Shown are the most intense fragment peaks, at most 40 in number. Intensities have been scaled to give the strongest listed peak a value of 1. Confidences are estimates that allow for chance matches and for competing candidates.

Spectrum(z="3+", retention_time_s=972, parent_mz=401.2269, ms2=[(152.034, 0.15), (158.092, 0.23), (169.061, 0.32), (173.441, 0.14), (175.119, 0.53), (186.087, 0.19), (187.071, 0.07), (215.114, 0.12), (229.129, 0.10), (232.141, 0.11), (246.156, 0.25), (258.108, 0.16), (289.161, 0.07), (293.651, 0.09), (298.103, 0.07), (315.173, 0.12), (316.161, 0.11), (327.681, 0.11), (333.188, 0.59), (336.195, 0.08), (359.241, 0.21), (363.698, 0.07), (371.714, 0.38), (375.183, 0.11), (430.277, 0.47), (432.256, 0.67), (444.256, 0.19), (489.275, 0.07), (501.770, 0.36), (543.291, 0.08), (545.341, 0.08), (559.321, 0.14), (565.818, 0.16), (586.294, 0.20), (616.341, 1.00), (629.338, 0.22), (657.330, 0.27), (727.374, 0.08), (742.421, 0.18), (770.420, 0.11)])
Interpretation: AKDRDAIVTGR (prob. 0.99)
PTMs: none
Elemental formula: C49H88N18O17
Calculated mass: 1200.6575 Da
Cleavages seen: 9 of 10
From protein: Probable nitronate monooxygenase (fabK, Q18B39)
Location: 212-222
Taxon: Clostridioides difficile
Order not fixed by the main ion series: R4-D5
Annotation: 158.092 y1-NH3; 175.119 y1; 187.071 internal DA; 215.114 y2-NH3; 232.141 y2; 293.651 b5++; 316.161 y3-NH3; 333.188 y3; 432.256 y4; 444.256 y8++; 501.770 y9++; 545.341 y5; 565.818 y10++; 586.294 b5; 629.338 a6; 657.330 b6; 742.421 a7; 770.420 b7

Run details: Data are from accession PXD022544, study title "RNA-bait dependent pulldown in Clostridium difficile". The sample originates from Clostridioides difficile 630. Conditions of this sample: strain: 630; material: cell lysate; extract: RNA-bait pull-down eluate (streptavidin beads). The peptides come from proteins digested with trypsin. Instrument: Orbitrap Fusion, HCD.